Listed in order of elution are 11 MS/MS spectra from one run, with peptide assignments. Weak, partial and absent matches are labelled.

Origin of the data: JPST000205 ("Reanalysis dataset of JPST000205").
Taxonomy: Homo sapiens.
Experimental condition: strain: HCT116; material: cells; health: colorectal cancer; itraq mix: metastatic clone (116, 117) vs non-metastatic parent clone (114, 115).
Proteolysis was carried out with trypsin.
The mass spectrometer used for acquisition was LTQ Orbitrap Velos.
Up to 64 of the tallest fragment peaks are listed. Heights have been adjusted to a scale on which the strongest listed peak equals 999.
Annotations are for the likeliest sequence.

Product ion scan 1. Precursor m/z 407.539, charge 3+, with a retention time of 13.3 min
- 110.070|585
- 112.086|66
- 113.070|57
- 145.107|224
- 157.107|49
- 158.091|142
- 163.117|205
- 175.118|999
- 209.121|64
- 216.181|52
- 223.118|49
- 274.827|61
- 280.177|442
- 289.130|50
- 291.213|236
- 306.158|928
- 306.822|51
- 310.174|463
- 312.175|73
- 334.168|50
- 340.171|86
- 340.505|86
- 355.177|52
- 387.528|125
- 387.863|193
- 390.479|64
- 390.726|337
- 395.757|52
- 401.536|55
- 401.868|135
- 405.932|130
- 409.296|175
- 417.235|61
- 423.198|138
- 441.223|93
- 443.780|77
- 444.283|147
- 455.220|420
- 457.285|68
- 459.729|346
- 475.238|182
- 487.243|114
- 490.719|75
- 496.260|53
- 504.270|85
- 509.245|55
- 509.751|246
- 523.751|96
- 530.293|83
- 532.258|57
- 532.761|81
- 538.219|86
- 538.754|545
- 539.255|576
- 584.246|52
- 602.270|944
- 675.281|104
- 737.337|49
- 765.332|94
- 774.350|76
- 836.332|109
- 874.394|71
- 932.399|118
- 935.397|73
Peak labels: none made
Peptide call: no reliable match
Precursor neutral mass: 1219.595 Da

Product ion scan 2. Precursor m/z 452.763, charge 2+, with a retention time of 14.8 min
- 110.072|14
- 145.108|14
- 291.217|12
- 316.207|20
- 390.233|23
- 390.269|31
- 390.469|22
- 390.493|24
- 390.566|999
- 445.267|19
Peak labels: cleaved tag (145.108)
Peptide call: [+144.1021]-MNAAVVR [0.60] / none of these [0.40]
Precursor neutral mass: 903.511 Da

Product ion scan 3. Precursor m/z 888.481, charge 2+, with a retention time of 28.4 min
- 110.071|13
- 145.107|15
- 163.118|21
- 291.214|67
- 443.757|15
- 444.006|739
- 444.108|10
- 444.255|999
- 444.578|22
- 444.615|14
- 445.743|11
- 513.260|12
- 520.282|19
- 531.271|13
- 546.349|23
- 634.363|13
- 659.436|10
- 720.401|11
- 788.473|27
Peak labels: y1 +K[+144.1021] (291.214); y3 +ND (520.282); y5 +SI (720.401); b2 +[+144.1021]-K[+144.1021]E (546.349); b3 +I (659.436); b4 +E (788.473); immonium H (110.071); cleaved tag (145.107)
Peptide call: [+144.1021]-K[+144.1021]EIEMHSINDK[+144.1021] [0.90]
Monoisotopic mass: 1774.9613 Da
Protein's organism: Homo sapiens
Precursor neutral mass: 1774.947 Da

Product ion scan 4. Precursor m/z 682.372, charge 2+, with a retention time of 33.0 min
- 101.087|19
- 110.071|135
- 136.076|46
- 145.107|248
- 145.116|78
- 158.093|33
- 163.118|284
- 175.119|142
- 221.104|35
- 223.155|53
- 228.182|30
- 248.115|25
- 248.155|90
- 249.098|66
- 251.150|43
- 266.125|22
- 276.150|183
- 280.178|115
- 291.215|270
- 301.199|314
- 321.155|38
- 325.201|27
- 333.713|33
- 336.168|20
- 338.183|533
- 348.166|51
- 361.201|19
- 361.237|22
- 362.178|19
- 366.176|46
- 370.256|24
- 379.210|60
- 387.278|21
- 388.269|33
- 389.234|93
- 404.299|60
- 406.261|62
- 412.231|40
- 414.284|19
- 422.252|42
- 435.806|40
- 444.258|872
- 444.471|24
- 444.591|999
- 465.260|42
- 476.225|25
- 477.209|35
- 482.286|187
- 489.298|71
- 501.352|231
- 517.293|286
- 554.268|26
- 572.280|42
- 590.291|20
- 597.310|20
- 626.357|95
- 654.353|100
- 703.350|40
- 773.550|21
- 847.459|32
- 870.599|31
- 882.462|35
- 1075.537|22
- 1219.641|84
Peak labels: none made
Peptide call: none found
Precursor neutral mass: 1362.729 Da

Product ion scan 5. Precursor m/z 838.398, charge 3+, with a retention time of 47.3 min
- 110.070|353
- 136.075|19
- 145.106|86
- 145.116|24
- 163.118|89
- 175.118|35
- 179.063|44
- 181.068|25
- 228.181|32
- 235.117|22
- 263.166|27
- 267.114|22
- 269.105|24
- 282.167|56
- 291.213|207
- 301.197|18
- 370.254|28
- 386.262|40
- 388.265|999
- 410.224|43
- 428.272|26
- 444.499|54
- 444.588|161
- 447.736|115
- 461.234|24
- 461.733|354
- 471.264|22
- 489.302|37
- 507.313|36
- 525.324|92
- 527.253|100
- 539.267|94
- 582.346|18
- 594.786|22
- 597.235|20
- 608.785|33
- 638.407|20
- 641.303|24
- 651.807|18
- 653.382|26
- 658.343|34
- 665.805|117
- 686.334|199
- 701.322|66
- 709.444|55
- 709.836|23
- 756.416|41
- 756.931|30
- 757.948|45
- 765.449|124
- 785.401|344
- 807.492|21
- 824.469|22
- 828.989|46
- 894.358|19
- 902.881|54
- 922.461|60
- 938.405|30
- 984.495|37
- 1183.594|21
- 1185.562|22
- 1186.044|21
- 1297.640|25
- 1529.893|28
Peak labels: y1 +K[+144.1021] (291.213); y2 +P (388.265); y3 +H (525.324); y3++ (263.166); y4 +L (638.407); y5 +A (709.444); y6 +D (824.469); y7 +C[+57.0215] (984.495); y9 +AQ (1183.594); y10 +N (1297.640); b1 +[+144.1021]-H (282.167); b2 +Q (410.224); b3 +E (539.267); b4 +F (686.334); b5 +V (785.401); b6 +H (922.461); b6++ (461.733); b7++ +M (527.253); b8++ +Y (608.785); b9++ +N (665.805); b10++ +A (701.322); b13++ +QC[+57.0215]D (902.881); b14++ +A (938.405); y2-H2O (370.254); y3-H2O (507.313); a4 (658.343); int(HP) (235.117); int(HM) (269.105); immonium H (110.070); immonium Y (136.075); cleaved tag (145.106)
Peptide call: [+144.1021]-HQEFVHMYNAQC[+57.0215]DALHPK[+144.1021] [0.99]
Monoisotopic mass: 2512.1984 Da
Protein's organism: Homo sapiens
Precursor neutral mass: 2512.172 Da

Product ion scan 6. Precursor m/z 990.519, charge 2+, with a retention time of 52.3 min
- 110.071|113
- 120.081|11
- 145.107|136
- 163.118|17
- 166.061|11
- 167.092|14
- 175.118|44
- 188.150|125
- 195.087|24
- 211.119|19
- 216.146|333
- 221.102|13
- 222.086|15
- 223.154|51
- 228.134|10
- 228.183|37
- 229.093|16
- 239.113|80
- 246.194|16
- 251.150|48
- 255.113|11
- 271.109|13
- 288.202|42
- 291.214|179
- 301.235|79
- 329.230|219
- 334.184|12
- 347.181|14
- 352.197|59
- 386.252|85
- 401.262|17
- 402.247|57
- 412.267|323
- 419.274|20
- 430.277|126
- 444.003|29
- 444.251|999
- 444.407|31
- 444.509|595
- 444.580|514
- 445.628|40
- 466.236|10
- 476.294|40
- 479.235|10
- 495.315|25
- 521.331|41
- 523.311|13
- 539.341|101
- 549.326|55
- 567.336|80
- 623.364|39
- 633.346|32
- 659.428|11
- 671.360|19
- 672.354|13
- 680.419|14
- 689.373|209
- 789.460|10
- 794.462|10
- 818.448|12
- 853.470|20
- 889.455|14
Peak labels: none made
Peptide call: no confident match
Precursor neutral mass: 1979.023 Da

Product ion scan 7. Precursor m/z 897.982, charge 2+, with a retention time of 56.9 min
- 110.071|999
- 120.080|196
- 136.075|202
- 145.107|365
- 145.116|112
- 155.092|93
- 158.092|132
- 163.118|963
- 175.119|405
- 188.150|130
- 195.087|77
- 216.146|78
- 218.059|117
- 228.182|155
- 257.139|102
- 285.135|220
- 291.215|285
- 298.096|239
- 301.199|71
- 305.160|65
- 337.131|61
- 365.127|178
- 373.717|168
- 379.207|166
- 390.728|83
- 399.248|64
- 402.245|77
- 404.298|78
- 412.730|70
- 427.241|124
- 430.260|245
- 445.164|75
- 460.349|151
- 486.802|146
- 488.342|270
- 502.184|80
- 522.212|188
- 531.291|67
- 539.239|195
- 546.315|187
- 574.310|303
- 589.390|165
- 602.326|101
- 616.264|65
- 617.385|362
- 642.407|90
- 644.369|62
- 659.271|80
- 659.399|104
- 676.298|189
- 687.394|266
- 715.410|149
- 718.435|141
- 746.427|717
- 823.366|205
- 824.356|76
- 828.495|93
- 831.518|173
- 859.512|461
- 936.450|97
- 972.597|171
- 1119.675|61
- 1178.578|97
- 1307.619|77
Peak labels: y1 +R (175.119); y3 +GF (379.207); y4 +C[+57.0215] (539.239); y5 +H (676.298); y6 +F (823.366); y7 +I (936.450); y9 +EL (1178.578); y10 +E (1307.619); b1 +[+144.1021]-A (216.146); b2 +K[+144.1021] (488.342); b3 +E (617.385); b4 +E (746.427); b5 +L (859.512); b6 +I (972.597); b6++ (486.802); y1-NH3 (158.092); y2-NH3 (305.160); y4-NH3 (522.212); y5-NH3 (659.271); a1 (188.150); a2 (460.349); a3 (589.390); a4 (718.435); a5 (831.518); int(C[+57.0215]G) (218.059); int(FH-CO) (257.139); int(FH) (285.135); int(HC[+57.0215]) (298.096); int(C[+57.0215]GF) (365.127); int(K[+144.1021]E) (402.245); int(FHC[+57.0215]) (445.164); int(FHC[+57.0215]G) (502.184); int(K[+144.1021]EE) (531.291); int(K[+144.1021]EEL) (644.369); immonium H (110.071); immonium F (120.080); cleaved tag (145.107); y6 M+1 (824.356)
Peptide call: [+144.1021]-AK[+144.1021]EELIFHC[+57.0215]GFR [0.99]
Monoisotopic mass: 1793.9490 Da
Protein's organism: Homo sapiens
Precursor neutral mass: 1793.949 Da

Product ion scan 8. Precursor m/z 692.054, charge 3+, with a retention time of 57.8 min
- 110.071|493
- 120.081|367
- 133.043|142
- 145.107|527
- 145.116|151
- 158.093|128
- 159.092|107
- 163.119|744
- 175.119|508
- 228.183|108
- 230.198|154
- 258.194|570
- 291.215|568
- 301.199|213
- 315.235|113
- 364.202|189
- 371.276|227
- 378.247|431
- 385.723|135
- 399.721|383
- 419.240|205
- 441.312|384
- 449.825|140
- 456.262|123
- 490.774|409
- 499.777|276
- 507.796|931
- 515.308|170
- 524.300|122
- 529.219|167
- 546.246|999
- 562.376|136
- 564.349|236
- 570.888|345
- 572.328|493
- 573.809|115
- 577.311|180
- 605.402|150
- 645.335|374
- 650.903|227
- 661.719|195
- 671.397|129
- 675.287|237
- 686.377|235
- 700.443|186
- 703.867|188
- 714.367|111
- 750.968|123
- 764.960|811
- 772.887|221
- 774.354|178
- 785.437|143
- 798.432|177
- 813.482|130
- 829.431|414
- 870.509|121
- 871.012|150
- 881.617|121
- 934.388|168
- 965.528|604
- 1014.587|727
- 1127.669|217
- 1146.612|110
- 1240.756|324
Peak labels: y1 +R (175.119); y4 +PNC[+57.0215] (546.246); y5 +E (675.287); y6 +V (774.354); y7 +C[+57.0215] (934.388); y12++ (772.887); y13++ +I (829.431); b3++ +[+144.1021]-K[+144.1021]IV (315.235); b5++ +LR (449.825); b7++ +LE (570.888); b8++ +C[+57.0215] (650.903); b9++ +V (700.443); b10++ +E (764.960); b11++ +P (813.482); b12++ +N (870.509); y1-NH3 (158.093); y4-NH3 (529.219); b5-NH3 (881.617); b5-NH3++ (441.312); b7-NH3++ (562.376); prec-NH3+++ (686.377); immonium C(cam) (133.043); cleaved tag (145.107); b12++ M+1 (871.012)
Peptide call: [+144.1021]-K[+144.1021]IVLRLEC[+57.0215]VEPNC[+57.0215]R [0.99]
Monoisotopic mass: 2073.1431 Da
Precursor neutral mass: 2073.140 Da

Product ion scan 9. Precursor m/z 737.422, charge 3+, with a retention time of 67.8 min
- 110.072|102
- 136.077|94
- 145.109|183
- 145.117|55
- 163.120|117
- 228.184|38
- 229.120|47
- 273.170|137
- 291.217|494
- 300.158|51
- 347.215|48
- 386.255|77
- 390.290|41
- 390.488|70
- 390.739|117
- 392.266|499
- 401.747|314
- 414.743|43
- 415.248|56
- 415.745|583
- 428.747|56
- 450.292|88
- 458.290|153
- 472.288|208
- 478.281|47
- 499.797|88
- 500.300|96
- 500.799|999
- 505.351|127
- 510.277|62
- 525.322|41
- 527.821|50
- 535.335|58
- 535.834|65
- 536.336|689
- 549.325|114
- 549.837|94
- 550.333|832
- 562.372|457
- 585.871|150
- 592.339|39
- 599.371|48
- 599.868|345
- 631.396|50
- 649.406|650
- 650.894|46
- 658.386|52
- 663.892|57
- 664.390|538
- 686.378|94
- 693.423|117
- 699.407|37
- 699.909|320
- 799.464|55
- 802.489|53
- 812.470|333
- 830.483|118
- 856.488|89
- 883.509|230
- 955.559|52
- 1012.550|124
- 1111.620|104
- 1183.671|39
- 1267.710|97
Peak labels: none made
Peptide call: no reliable match
Precursor neutral mass: 2209.244 Da

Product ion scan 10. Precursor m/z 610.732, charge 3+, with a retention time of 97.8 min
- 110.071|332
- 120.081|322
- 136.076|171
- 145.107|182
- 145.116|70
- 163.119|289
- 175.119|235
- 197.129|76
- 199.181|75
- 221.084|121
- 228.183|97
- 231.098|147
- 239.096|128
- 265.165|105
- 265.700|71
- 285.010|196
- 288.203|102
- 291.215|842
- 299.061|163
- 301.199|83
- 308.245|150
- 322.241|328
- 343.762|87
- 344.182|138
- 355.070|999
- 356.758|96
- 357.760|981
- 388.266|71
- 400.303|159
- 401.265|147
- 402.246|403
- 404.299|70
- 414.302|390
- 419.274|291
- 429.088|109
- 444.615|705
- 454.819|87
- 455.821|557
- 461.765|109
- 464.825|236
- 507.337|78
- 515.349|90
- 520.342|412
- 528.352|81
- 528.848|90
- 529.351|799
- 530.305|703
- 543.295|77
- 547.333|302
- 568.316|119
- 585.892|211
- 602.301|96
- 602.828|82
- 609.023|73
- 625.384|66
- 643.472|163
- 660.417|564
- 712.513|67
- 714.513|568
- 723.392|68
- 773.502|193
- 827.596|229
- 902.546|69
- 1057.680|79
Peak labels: y1 +K[+144.1021] (291.215); y2 +Q (419.274); y3 +Q (547.333); y4 +L (660.417); y5 +L (773.502); y6 +E (902.546); b2++ +[+144.1021]-K[+144.1021]L (265.700); b3 +L (643.472); b3++ (322.241); b4 +A (714.513); b4++ (357.760); b5 +I (827.596); b5++ (414.302); b6++ +T (464.825); b7 +E (1057.680); b7++ (529.351); b8++ +L (585.892); y2-H2O (401.265); y2-NH3 (402.246); y3-NH3 (530.305); b6-H2O++ (455.821); b7-H2O++ (520.342); int(TE) (231.098); int(ITE) (344.182); cleaved tag (145.107)
Peptide call: [+144.1021]-K[+144.1021]LLAITELLQQK[+144.1021] [0.99]
Monoisotopic mass: 1829.1715 Da
Protein's organism: Homo sapiens
Precursor neutral mass: 1829.174 Da

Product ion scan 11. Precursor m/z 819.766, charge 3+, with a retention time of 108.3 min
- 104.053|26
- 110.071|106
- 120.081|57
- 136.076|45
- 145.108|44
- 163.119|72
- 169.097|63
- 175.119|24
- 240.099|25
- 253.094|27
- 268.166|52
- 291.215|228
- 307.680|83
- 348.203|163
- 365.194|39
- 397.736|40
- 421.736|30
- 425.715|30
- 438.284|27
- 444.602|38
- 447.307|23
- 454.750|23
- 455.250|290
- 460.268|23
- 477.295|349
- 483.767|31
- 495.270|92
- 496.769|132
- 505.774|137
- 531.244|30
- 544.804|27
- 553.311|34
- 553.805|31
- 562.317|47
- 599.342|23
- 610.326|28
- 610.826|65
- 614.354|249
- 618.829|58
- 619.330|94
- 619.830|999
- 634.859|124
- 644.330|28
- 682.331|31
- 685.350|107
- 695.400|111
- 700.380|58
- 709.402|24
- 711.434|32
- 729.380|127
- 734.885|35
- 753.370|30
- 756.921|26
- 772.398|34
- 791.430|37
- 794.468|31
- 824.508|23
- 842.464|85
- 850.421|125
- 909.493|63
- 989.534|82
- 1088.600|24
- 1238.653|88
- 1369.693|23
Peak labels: y1 +K[+144.1021] (291.215); y2 +W (477.295); y3 +H (614.354); y3++ (307.680); y4 +D (729.380); y4++ (365.194); y5 +L (842.464); y5++ (421.736); y6 +F (989.534); y6++ (495.270); y7 +V (1088.600); y7++ (544.804); y8++ +M (610.326); b3 +[+144.1021]-K[+144.1021]YD (695.400); b3++ (348.203); b4 +V (794.468); b4++ (397.736); b5 +D (909.493); b5++ (455.250); b6++ +T (505.774); b7++ +L (562.317); b8 +D (1238.653); b8++ (619.830); b9 +M (1369.693); b9++ (685.350); b10++ +V (734.885); y2-NH3 (460.268); b6-H2O++ (496.769); b7-H2O++ (553.311); b7-NH3++ (553.805); b8-H2O++ (610.826); int(DH) (253.094); immonium M (104.053); immonium H (110.071); immonium F (120.081); immonium Y (136.076); cleaved tag (145.108)
Peptide call: [+144.1021]-K[+144.1021]YDVDTLDMVFLDHWK[+144.1021] [0.99]
Monoisotopic mass: 2456.2775 Da
Protein's organism: Homo sapiens
Precursor neutral mass: 2456.276 Da